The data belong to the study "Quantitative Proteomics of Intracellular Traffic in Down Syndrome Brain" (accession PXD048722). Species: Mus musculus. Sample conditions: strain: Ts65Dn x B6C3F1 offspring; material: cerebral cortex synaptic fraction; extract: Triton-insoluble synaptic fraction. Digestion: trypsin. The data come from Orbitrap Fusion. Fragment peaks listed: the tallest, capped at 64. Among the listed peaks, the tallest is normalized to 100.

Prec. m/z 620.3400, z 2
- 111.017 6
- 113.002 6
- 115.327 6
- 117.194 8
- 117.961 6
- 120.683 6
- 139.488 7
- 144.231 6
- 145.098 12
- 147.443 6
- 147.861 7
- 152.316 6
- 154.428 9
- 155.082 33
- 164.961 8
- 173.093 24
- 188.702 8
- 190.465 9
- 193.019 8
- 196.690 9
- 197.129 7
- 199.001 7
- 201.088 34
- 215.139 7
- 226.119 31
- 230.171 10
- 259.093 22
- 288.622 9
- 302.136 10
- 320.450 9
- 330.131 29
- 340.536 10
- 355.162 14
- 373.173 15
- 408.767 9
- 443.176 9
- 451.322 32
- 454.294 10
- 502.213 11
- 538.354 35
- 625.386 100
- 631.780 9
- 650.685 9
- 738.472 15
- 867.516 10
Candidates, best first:
  ATAEEISSK(+304.21) | 0.99
Modifications: a TMTpro tag on K9
Formula: C46[13C]7H91N11[15N]2O20
Calculated mass: 1238.6679 Da
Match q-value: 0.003
Taxon: Mus musculus
Order not fixed by the main ion series: A1-T2, A3-E4
Matched peaks:
* 451.322 = y(1)
* 538.354 = y(2)
* 625.386 = y(3)
* 738.472 = y(4)
* 867.516 = y(5)
* 173.093 = b(2)
* 373.173 = b(4)
* 502.213 = b(5)
* 155.082 = b(2)-H2O
* 226.119 = b(3)-H2O
* 355.162 = b(4)-H2O
* 145.098 = a(2)
* 201.088 = int(AE)
* 259.093 = int(EE)
* 302.136 = int(TAE)
* 330.131 = int(AEE)